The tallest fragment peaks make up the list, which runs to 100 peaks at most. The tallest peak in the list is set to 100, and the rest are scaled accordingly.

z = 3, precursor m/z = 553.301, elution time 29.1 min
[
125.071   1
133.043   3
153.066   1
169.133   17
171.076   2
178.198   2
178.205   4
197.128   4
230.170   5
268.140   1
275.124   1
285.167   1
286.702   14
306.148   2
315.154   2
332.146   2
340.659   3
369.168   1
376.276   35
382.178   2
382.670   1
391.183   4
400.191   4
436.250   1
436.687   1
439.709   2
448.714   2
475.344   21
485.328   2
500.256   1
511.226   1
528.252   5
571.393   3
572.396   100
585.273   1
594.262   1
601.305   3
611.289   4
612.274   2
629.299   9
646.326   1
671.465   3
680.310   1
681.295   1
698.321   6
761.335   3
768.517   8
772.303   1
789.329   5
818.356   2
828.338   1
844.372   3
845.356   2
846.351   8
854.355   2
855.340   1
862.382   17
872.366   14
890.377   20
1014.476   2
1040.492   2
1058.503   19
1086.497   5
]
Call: QRDQTC[Carbamidomethyl]TPVPVK[TMT6plex] - 0.99
PTMs: carbamidomethylation on C6 and a TMT 6/10/11-plex tag on K12 | Chemical formula: C67[13C]4H121N20[15N]O22S | Neutral mass: 1656.881 Da | Order not fixed by the main ion series: Q1-R2
What each peak is: 133.043 (Imm-C(cam)), 169.133 (int. PV-CO), 197.128 (int. PV), 230.170 (tag ion), 268.140 (b2-NH3), 285.167 (b2), 286.702 (y3^2), 306.148 (b5-H2O^2), 315.154 (b5^2), 376.276 (y1), 400.191 (b3), 436.687 (b7-H2O^2), 475.344 (y2), 500.256 (a4), 511.226 (b4-NH3), 528.252 (b4), 572.396 (y3), 601.305 (a5), 611.289 (b5-H2O), 612.274 (b5-NH3), 629.299 (b5), 671.465 (y4), 761.335 (a6), 768.517 (y5), 772.303 (b6-NH3), 789.329 (b6), 862.382 (a7), 872.366 (b7-H2O), 890.377 (b7), 1058.503 (a9), 1086.497 (b9)

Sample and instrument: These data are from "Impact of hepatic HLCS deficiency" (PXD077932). organism=Mus musculus. Recorded for this sample: run type: fraction series; material: liver; genotype: Hlcs floxed; time: 24 h fasted; tmt mix: eGFP-injected control and iCre-injected Hlcs liver knockout; fraction: 24. The peptides come from proteins digested with trypsin. Run on Orbitrap Fusion Lumos, fragmented with HCD.